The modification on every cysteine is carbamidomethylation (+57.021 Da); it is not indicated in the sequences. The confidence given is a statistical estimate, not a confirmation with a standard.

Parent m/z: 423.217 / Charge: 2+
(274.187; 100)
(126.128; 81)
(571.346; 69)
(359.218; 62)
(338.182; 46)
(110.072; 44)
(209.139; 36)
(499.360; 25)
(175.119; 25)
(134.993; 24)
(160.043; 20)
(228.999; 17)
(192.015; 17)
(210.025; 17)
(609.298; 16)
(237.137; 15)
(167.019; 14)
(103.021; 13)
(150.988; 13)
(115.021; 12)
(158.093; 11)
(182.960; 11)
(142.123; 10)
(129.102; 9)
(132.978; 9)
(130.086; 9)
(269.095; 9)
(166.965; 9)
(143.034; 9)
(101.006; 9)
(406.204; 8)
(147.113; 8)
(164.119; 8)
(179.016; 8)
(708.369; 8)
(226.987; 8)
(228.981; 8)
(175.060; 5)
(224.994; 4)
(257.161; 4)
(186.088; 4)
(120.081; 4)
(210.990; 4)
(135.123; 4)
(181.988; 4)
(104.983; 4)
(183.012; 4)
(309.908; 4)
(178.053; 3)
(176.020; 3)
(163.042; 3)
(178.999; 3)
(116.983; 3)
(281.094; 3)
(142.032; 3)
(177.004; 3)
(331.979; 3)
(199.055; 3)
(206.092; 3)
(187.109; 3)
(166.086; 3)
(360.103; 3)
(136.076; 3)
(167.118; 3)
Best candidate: HVVGDYR
ID confidence: 0.85
Molecular formula: C37H56N12O11
Source protein: Non-structural maintenance of chromosomes element 3 homolog (Nsmce3, Q9CPR8)
Organism: Mus musculus
Neutral mass: 844.419 Da
Assigned peaks: 338.182 y2; 110.072 Imm-H; 209.139 a2; 175.119 y1; 609.298 y5; 237.137 b2; 158.093 y1-NH3; 708.369 y6; 136.076 Imm-Y

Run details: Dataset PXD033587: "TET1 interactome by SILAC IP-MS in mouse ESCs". Sample source (organism): Mus musculus. The study asks whether TET1 has catalytic activity-independent functions at bivalent genes in mouse embryonic stem cells by mapping its protein interactome. FLAG-tagged TET1 immunoprecipitates were compared with empty-vector immunoprecipitates by SILAC, in two label-swapped biological replicates. Sample details: material: embryonic stem cells; silac mix: Tet1 FLAG IP (light) vs empty vector IP (heavy). Peptides were generated by digestion with trypsin. Spectra from LTQ Orbitrap Velos, fragmentation method HCD.